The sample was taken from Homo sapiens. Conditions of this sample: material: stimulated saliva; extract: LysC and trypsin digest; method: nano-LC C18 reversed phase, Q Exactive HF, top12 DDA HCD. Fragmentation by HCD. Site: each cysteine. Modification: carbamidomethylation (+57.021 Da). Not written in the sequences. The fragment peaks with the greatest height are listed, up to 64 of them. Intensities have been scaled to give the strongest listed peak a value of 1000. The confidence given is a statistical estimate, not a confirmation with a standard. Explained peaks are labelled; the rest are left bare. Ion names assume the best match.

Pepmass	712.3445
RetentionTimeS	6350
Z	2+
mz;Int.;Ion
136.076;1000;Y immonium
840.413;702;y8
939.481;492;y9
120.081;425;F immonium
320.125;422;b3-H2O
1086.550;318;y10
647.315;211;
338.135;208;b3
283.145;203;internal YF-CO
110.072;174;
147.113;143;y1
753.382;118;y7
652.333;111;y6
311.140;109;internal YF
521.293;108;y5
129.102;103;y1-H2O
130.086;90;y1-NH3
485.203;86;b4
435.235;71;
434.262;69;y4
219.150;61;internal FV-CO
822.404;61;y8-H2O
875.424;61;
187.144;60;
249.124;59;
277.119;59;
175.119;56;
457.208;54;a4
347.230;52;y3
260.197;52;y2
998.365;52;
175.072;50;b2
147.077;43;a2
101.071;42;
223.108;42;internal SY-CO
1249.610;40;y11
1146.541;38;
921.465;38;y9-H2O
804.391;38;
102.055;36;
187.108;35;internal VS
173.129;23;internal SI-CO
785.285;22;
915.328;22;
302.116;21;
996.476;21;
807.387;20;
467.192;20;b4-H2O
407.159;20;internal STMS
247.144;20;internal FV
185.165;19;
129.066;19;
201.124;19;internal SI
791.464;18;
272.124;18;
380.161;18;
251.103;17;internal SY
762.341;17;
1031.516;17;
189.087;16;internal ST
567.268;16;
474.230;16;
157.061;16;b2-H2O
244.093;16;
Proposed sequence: SSYFVSTMSSSIK
How sure: 99%
Alternatives: -
Mods: none
Error: +3.1 ppm
Species: Homo sapiens
Measured neutral mass: 1422.674 Da
Stretches of unproven order: none